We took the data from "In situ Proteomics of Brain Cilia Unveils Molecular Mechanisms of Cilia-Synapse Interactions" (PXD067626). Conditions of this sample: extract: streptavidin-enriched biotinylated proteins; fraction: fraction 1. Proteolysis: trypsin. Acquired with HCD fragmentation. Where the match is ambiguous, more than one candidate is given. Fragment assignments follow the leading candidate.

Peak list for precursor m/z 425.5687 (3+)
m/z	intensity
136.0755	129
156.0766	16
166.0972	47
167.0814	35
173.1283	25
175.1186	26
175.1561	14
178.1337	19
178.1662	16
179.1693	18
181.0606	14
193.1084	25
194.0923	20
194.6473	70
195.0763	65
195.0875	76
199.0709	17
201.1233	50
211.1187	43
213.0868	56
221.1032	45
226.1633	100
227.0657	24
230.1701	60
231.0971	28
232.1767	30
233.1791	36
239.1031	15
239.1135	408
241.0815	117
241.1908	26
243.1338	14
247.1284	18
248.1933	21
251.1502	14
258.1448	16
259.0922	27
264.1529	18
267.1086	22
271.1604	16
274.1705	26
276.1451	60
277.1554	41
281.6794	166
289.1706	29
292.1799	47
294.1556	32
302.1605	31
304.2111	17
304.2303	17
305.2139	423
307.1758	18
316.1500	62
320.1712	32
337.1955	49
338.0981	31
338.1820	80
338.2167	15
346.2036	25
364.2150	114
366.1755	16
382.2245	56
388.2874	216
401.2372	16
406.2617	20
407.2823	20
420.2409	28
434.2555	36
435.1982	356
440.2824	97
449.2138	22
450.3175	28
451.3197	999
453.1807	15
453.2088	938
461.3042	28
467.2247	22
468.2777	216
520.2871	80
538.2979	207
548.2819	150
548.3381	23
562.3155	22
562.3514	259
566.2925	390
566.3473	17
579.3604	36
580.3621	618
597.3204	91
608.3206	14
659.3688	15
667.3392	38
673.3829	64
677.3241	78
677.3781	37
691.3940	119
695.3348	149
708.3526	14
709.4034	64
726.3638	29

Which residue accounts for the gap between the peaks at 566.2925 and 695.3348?
A gap of 129.0423 fits glutamate (E), residue mass 129.0426.

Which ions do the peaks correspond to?
| m/z | ion |
|---|---|
| 451.3197 | y1 +K[TMTpro] |
| 226.1633 | y1++ |
| 580.3621 | y2 +E |
| 709.4034 | y3 +E |
| 239.1135 | b2 +HT |
| 338.1820 | b3 +V |
| 453.2088 | b4 +D |
| 566.2925 | b5 +I |
| 695.3348 | b6 +E |
| 562.3514 | y2-H2O |
| 281.6794 | y2-H2O++ |
| 691.3940 | y3-H2O |
| 346.2036 | y3-H2O++ |
| 221.1032 | b2-H2O |
| 320.1712 | b3-H2O |
| 435.1982 | b4-H2O |
| 548.2819 | b5-H2O |
| 677.3241 | b6-H2O |
| 211.1187 | a2 |
| 538.2979 | a5 |
| 667.3392 | a6 |
| 173.1283 | internal TV-CO |
| 201.1233 | internal TV |
| 231.0971 | internal EE-CO |
| 241.0815 | internal EE-H2O |
| 243.1338 | internal IE |
| 259.0922 | internal EE |
| 316.1500 | internal TVD |
| 305.2139 | whole tag |

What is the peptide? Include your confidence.
HTVDIEEK[TMTpro] (prob. 99%)